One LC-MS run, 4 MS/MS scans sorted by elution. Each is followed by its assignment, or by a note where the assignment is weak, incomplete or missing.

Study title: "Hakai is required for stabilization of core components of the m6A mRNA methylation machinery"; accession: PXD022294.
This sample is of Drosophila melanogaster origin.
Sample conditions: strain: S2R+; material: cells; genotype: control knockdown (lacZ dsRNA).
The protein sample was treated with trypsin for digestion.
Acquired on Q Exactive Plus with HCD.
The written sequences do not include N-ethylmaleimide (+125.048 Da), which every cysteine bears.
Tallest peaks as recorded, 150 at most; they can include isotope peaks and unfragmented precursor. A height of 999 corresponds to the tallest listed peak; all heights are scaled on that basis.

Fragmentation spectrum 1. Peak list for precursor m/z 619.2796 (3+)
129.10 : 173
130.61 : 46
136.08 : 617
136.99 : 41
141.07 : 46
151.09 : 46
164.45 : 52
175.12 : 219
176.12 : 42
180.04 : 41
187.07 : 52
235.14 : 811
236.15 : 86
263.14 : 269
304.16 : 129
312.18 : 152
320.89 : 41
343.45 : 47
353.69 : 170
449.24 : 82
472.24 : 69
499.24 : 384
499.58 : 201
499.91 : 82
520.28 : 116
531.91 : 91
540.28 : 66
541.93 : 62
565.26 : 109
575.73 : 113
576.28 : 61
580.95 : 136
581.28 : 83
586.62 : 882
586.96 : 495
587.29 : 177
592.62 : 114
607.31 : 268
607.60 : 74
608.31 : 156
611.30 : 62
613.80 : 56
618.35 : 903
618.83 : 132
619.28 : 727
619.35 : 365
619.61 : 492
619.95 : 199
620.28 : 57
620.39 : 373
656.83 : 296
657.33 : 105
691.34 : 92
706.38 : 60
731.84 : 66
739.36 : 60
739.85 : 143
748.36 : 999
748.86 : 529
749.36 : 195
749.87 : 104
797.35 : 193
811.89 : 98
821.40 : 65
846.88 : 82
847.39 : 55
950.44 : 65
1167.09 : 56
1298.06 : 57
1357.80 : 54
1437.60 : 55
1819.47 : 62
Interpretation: YVNS[Phospho]PHKEDVSAHHR
Confidence: secure, 99%
Lower-ranked matches: n/a
Ion assignments: 175.12 y1, 312.18 y2, 449.24 y3, 520.28 y4, 607.31 y5, 304.16 y5 2+, 706.38 y6, 353.69 y6 2+, 821.40 y7, 950.44 y8, 656.83 y11 2+, 797.35 y13 2+, 531.91 y13 3+, 846.88 y14 2+, 263.14 b2, 575.73 b9 2+, 691.34 y12-H3PO4 2+, 748.36 y13-H3PO4 2+, 576.28 b10-H3PO4 2+, 235.14 a2, 586.62 parent-H3PO4 3+, 619.28 parent 3+, 472.24 internal-KEDV, 136.08 Imm-Y, 176.12 y1 isotope, 236.15 a2 isotope, 586.96 parent-H3PO4 3+ isotope, 587.29 parent-H3PO4 3+ 2nd isotope, 608.31 y5 isotope, 619.61 parent 3+ isotope, 619.95 parent 3+ 2nd isotope, 620.28 parent 3+ 3rd isotope, 657.33 y11 2+ isotope, 748.86 y13-H3PO4 2+ isotope, 749.36 y13-H3PO4 2+ 2nd isotope, 749.87 y13-H3PO4 2+ 3rd isotope, 847.39 y14 2+ isotope

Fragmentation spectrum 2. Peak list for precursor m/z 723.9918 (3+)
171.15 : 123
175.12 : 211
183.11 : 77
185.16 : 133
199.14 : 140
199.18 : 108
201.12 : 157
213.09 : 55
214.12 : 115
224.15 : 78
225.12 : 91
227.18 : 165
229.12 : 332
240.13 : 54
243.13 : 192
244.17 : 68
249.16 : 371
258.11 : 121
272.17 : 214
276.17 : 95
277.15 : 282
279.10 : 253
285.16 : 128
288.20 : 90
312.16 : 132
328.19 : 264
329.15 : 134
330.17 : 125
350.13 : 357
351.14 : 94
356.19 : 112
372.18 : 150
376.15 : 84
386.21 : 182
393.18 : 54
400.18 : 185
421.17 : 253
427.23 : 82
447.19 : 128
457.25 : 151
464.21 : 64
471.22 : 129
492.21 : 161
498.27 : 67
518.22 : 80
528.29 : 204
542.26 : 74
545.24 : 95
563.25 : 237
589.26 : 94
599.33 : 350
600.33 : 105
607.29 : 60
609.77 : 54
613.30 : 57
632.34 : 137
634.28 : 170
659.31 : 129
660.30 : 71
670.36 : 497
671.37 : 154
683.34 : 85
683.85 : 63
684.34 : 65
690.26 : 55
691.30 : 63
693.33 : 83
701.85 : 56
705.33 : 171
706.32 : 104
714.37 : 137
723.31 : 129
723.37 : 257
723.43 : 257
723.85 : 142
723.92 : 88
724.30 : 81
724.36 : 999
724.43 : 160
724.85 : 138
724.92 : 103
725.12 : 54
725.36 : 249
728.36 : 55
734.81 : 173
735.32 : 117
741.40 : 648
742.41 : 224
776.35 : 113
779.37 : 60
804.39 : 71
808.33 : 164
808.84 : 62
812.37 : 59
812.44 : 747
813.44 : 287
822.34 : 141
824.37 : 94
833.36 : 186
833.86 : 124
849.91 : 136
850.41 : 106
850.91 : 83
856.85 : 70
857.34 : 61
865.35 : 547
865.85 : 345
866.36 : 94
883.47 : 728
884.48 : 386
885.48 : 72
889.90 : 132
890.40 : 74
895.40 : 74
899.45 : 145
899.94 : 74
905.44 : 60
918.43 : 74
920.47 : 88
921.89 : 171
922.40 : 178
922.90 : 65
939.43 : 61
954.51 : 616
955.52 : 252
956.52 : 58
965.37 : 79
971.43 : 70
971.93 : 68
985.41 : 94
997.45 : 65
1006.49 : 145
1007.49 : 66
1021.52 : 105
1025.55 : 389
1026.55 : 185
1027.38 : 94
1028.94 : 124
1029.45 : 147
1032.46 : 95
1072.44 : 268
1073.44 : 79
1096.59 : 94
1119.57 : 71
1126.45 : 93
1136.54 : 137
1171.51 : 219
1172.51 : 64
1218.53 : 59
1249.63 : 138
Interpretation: IDVINM[Oxidation]SYGEHANW[Trp->Kynurenin]SNSGR
Confidence: favoured, 80%
Lower-ranked matches: n/a
Ion assignments: 175.12 y1, 824.37 y7, 895.40 y8, 1032.46 y9, 1218.53 y11, 609.77 y11 2+, 691.30 y12 2+, 734.81 y13 2+, 808.33 y14 2+, 865.35 y15 2+, 921.89 y16 2+, 971.43 y17 2+, 1028.94 y18 2+, 229.12 b2, 328.19 b3, 833.36 y15-CH4SO 2+, 856.85 y15-NH3 2+, 889.90 y16-CH4SO 2+, 939.43 y17-CH4SO 2+, 201.12 a2, 735.32 y13 2+ isotope, 808.84 y14 2+ isotope, 833.86 y15-CH4SO 2+ isotope, 865.85 y15 2+ isotope, 866.36 y15 2+ 2nd isotope, 890.40 y16-CH4SO 2+ isotope, 922.40 y16 2+ isotope, 922.90 y16 2+ 2nd isotope, 971.93 y17 2+ isotope, 1029.45 y18 2+ isotope

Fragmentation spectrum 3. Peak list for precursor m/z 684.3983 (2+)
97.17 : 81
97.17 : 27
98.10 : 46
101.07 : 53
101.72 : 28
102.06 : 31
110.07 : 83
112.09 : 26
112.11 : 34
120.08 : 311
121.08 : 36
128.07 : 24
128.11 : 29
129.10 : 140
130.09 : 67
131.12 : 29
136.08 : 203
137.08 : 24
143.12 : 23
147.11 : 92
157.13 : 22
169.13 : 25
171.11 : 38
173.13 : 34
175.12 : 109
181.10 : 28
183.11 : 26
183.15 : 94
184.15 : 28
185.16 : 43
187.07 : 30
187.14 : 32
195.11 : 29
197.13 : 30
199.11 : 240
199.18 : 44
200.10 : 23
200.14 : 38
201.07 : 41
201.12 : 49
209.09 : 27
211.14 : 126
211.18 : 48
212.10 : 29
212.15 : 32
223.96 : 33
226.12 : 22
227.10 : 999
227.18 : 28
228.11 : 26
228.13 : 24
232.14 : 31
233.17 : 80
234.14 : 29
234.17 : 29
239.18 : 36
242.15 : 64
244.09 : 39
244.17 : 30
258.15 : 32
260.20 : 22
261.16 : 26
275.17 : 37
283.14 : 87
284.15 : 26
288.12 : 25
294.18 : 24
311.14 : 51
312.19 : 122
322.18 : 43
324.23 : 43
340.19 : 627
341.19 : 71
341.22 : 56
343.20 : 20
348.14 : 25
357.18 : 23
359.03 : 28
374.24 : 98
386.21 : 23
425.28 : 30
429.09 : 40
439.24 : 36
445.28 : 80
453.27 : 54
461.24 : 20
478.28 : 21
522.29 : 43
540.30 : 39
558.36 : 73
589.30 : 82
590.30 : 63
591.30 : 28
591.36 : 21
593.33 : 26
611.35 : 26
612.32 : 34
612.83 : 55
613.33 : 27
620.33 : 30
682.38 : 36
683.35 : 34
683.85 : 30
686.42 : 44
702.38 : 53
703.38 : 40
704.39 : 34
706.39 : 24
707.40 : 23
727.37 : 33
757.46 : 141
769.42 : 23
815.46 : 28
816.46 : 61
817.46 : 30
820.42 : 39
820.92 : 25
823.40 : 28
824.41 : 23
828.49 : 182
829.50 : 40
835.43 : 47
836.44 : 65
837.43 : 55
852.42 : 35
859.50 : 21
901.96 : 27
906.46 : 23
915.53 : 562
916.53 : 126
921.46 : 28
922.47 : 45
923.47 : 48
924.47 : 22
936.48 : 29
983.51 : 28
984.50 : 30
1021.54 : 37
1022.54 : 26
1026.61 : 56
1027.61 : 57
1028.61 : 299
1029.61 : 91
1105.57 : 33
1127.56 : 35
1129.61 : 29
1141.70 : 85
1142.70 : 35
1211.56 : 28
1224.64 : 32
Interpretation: [Delta:H(2)C(2)]-EALLSAAQLANLK
Confidence: probable, 85%
Lower-ranked matches: n/a
Ion assignments: 147.11 y1, 260.20 y2, 374.24 y3, 445.28 y4, 558.36 y5, 686.42 y6, 757.46 y7, 828.49 y8, 915.53 y9, 1028.61 y10, 1141.70 y11, 227.10 b2, 340.19 b3, 453.27 b4, 540.30 b5, 682.38 b7, 129.10 y1-H2O, 130.09 y1-NH3, 209.09 b2-H2O, 322.18 b3-H2O, 522.29 b5-H2O, 593.33 b6-H2O, 128.07 a1, 199.11 a2, 312.19 a3, 425.28 a4, 173.13 internal-LS-CO, 183.11 internal-LS-H2O, 199.18 internal-LL-CO, 200.10 internal-AQ, 200.14 internal-NL-CO, 201.12 internal-LS, 227.18 internal-LL, 228.13 internal-NL, 242.15 internal-QL, 343.20 internal-LSAA, 101.07 Imm-Q, 102.06 Imm-E, 228.11 b2 isotope, 341.19 b3 isotope, 829.50 y8 isotope, 916.53 y9 isotope, 1029.61 y10 isotope, 1142.70 y11 isotope

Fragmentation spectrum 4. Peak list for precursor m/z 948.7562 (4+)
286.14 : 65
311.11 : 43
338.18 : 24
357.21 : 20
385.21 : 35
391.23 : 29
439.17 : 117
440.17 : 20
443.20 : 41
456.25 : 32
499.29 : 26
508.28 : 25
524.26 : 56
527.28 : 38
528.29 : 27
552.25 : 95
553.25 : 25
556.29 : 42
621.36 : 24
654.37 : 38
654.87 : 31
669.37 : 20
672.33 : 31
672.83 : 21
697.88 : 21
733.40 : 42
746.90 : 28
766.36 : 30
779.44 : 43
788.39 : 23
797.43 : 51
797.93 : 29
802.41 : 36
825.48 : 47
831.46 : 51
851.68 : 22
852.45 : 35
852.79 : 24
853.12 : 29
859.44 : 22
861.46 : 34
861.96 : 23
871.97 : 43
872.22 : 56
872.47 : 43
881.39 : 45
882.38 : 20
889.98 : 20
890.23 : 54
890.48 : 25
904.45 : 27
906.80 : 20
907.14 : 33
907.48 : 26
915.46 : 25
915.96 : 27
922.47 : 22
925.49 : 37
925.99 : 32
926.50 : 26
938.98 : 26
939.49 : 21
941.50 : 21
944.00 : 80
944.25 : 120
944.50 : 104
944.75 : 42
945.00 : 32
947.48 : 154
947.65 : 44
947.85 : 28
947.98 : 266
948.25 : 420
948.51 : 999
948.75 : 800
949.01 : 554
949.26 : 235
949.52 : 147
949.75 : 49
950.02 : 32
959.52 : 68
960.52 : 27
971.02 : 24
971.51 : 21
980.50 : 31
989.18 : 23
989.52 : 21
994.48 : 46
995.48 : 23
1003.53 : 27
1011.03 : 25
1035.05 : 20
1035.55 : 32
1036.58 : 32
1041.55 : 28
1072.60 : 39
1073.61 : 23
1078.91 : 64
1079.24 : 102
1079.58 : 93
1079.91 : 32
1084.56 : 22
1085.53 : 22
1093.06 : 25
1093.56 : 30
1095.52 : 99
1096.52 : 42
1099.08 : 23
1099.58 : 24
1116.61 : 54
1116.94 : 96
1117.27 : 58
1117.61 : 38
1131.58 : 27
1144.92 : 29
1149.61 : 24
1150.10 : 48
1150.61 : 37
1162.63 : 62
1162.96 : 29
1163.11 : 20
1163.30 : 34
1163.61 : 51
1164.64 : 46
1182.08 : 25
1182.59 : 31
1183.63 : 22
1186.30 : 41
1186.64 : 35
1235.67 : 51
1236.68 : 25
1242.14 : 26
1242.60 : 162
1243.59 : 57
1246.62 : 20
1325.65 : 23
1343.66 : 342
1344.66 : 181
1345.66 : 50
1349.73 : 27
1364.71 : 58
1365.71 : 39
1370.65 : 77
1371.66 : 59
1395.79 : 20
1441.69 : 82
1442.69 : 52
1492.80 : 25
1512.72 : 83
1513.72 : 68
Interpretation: SFAHLLRPGSLQSAQQQTSFLKEYIQTQNELVK selected as M+2
Confidence: secure, 99%
Lower-ranked matches: n/a
Ion assignments: 831.46 y7, 959.52 y8, 1072.60 y9, 1235.67 y10, 1364.71 y11, 1492.80 y12, 746.90 y12 2+, 971.02 y16 2+, 1035.05 y17 2+, 1099.08 y18 2+, 1163.11 y19 2+, 1242.14 y21 2+, 989.18 y26 3+, 1078.91 y28 3+, 1116.61 y29 3+, 871.97 y30 4+, 926.50 y32 4+, 443.20 b4, 556.29 b5, 669.37 b6, 825.48 b7, 654.37 b12 2+, 697.88 b13 2+, 733.40 b14 2+, 797.43 b15 2+, 861.46 b16 2+, 925.49 b17 2+, 1093.06 b20 2+, 1149.61 b21 2+, 852.45 b23 3+, 906.80 b24 3+, 944.50 b25 3+, 941.50 y8-H2O, 1162.63 b11-NH3, 1011.03 b19-NH3 2+, 1084.56 b20-NH3 2+, 944.00 parent-NH3 4+, 948.25 parent 4+, 456.25 internal-NELV, 654.87 b12 2+ isotope, 797.93 b15 2+ isotope, 852.79 b23 3+ isotope, 853.12 b23 3+ 2nd isotope, 861.96 b16 2+ isotope, 872.22 y30 4+ isotope, 872.47 y30 4+ 2nd isotope, 907.14 b24 3+ isotope, 907.48 b24 3+ 2nd isotope, 925.99 b17 2+ isotope, 944.25 parent-NH3 4+ isotope, 948.51 parent 4+ isotope, 948.75 parent 4+ 2nd isotope, 949.01 parent 4+ 3rd isotope, 960.52 y8 isotope, 971.51 y16 2+ isotope, 1035.55 y17 2+ isotope, 1073.61 y9 isotope, 1079.24 y28 3+ isotope, 1079.58 y28 3+ 2nd isotope, 1079.91 y28 3+ 3rd isotope, 1093.56 b20 2+ isotope, 1099.58 y18 2+ isotope, 1116.94 y29 3+ isotope, 1117.27 y29 3+ 2nd isotope, 1117.61 y29 3+ 3rd isotope, 1163.61 y19 2+ isotope, 1236.68 y10 isotope, 1365.71 y11 isotope